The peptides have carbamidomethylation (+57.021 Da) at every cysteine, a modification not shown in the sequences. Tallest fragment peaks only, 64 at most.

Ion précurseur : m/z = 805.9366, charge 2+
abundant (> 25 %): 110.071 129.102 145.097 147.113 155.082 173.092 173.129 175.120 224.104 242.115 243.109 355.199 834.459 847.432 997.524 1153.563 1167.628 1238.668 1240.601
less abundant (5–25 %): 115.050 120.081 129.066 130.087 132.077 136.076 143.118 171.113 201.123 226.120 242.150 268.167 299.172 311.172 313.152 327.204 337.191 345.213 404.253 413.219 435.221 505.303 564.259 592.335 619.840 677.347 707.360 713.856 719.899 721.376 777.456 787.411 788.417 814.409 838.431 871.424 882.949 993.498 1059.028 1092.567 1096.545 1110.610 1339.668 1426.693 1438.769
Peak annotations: y1 (147.11); y3 (404.25); y4 (505.30); y5 (592.34); y6 (721.38); y7 (834.46); y8 (997.52); y9 (1110.61); y10 (1167.63); y11 (1238.67); y11(2+) (619.84); y13 (1438.77); y13(2+) (719.90); b2 (173.09); y1-H2O (129.10); y1-NH3 (130.09); b2-H2O (155.08); b3-H2O (242.12); b4-H2O (355.20); a2 (145.10); int(AG) (129.07); int(GL-CO) (143.12); int(GL) (171.11); int(SI-CO) (173.13); int(SI) (201.12); int(IAG) (242.15); immonium Y (136.08)
Suggested sequence: ATSIAGLYLESTKEK - high, 99%
Theoretical neutral mass: 1609.8563 Da | Cleavages seen: 11 of 14 | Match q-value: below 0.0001 | Source protein: Isoform 3 of Dystonin (DST, Q03001-3) | Protein positions: 2136-2150 | Residues whose order the peaks leave open: A1-T2, S3-I4, K13-E14

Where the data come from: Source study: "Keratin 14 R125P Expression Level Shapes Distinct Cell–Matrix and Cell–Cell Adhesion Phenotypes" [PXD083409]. Sample origin: Homo sapiens. Conditions of this sample: material: integrin adhesion complexes from keratinocytes; time: 72 h culture; extract: DTBP-crosslinked integrin adhesion complex isolation, in-gel trypsin digestion. The proteins underwent trypsin digestion. MS used: Q Exactive HF.